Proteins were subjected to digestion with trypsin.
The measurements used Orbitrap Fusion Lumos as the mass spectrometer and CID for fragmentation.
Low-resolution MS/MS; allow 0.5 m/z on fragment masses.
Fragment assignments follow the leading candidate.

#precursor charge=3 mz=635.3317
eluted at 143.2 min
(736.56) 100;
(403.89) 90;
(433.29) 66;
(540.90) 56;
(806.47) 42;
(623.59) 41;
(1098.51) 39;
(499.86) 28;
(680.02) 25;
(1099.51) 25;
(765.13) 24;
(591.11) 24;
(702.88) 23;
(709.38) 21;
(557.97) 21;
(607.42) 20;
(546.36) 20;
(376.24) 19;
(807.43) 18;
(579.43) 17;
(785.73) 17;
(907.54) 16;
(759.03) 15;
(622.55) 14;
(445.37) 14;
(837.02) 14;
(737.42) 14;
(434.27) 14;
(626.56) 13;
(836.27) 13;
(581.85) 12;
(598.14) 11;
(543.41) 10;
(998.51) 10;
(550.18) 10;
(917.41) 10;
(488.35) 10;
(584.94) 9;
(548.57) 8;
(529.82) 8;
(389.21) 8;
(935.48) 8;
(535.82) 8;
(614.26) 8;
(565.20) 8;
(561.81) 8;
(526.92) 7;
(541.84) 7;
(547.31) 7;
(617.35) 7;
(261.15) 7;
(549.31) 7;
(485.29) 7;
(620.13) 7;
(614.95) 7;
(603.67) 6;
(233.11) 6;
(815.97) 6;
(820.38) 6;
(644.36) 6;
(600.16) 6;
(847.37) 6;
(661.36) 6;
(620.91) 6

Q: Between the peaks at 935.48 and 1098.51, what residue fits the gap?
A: The residue mass of tyrosine (Y) is 163.06, which matches the gap of 163.03.

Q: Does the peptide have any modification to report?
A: Yes, record a TMT 6/10/11-plex tag on the N-terminus, oxidation on M3 and a TMT 6/10/11-plex tag on K13.

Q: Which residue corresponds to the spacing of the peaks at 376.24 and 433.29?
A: The gap comes to 57.05. The residue that fits is glycine (G), residue mass 57.02.

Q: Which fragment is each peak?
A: y1 +K(+229.16) (376.24); y2 +G (433.29); y3 +I (546.36); y4 +Y (709.38); y5 +P (806.47); y5++ (403.89); y6++ +Y (485.29); b3 +(+229.16)-GIM(+15.99) (547.31); b7 (935.48); b8 +Y (1098.51); b9++ +P (598.14); b10++ +Y (680.02); b11++ +I (736.56); b12++ +G (765.13); b7-H2O (917.41); b8-H2O++ (540.90); y2 isotope (434.27); y5 isotope (807.43); b8 isotope (1099.51)

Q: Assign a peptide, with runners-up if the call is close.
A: (+229.16)-GIM(+15.99)GEDSYPYIGK(+229.16)
Probability correct: 99%

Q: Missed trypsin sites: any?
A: No.

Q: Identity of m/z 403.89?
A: m/z 403.89 corresponds to y5++, i.e. the last 5 residues (PYIGK), charge 2+.